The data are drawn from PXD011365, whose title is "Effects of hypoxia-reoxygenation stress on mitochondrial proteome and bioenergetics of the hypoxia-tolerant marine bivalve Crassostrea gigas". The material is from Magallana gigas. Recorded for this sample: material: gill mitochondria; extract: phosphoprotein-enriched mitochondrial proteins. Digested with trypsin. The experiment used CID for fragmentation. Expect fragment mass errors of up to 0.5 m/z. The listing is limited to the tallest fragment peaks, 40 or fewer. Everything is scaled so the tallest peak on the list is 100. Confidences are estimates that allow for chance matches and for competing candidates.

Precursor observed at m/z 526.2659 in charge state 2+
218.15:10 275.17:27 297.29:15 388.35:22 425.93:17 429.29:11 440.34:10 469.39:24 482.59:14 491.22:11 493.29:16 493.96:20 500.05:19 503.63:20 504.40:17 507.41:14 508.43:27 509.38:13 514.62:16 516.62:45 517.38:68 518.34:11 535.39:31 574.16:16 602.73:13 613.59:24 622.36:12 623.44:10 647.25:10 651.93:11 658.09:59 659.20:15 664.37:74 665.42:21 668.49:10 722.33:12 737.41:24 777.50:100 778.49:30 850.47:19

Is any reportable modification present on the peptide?
Yes. To report: carbamidomethylation on the N-terminus and carbamidomethylation on C2.

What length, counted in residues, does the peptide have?
9 residues in total.

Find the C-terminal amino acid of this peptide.
K = lysine.

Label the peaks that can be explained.
y2+ 218.15
b2+ 275.17
y4+ 388.35
y8++ 469.39
parent-H2O++ 517.38
y5+ 535.39
y6+ or b5+ 664.37
y7+ 777.50
y7+ isotope 778.49

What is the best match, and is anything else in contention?
(cam)-GC(cam)LEFGLAK (prob. 85%)

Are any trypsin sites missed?
No site was missed.

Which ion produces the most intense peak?
The signal at m/z 777.50 corresponds to y7+, namely the last 7 residues (LEFGLAK), charge 1+.